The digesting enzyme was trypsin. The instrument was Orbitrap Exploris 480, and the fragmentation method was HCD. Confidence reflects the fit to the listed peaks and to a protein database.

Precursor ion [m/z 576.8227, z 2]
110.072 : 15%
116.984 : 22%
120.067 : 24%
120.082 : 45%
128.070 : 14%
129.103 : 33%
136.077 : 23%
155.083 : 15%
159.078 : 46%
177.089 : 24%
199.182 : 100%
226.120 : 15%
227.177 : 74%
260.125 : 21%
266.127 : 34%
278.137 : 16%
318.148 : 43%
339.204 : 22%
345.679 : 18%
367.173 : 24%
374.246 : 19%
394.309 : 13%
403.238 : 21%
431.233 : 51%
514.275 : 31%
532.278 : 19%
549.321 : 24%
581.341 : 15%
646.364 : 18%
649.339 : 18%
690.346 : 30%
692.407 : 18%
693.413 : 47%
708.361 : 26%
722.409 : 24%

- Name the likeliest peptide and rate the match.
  {"LIFAPGYLTGT": "99%"}

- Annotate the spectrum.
  - y(1), 120.067
- F immonium, 120.082
- Y immonium, 136.077
- int(PG), 155.083
- y(2)-H2O, 159.078
- y(2), 177.089
- a(2), 199.182
- int(APG), 226.120
- b(2), 227.177
- y(3)-H2O, 260.125
- y(3), 278.137
- int(PGY), 318.148
- b(3), 374.246
- int(PGYL), 431.233
- int(PGYLT), 532.278
- b(6)-H2O, 581.341
- y(7)-H2O, 690.346
- y(7), 708.361

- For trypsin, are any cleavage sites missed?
  No missed sites.